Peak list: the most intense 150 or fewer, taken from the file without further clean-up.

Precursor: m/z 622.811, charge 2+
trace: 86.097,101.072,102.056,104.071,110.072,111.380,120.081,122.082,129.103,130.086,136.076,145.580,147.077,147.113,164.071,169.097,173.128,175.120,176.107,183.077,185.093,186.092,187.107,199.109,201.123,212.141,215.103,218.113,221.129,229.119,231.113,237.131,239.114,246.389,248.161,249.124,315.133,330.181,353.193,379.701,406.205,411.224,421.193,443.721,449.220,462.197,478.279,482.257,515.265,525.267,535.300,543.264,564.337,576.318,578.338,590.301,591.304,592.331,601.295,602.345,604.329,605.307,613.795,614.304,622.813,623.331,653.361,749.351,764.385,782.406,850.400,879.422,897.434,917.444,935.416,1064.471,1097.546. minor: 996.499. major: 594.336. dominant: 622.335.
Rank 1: FTVDEKNYTK (99%)
Elemental formula: C56H85N13O19 | Share of listed intensity explained: 30% | Protein: Acireductone dioxygenase (ADI1, Q9BV57) | Protein's organism: Homo sapiens | Measured neutral mass: 1243.607 Da | Residues whose order the peaks leave open: none
Assignments:
mz,ion
147.113,y1
248.161,y2
411.224,y3
525.267,y4
653.361,y5
782.406,y6
897.434,y7
449.220,y7^2
996.499,y8
1097.546,y9
249.124,b2
129.103,y1-18
130.086,y1-17
879.422,y7-18
231.113,b2-18
330.181,b3-18
221.129,a2
614.304,prec-17^2
622.813,prec^2
173.128,TV-28 internal
187.107,VD-28 internal
201.123,TV internal
215.103,VD internal
102.056,Imm-E
120.081,Imm-F
136.076,Imm-Y

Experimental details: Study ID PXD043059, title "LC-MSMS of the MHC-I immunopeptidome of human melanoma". This sample is of Homo sapiens origin. The experiment did not involve protease digestion of the sample. Note that the instrument was orbitrap.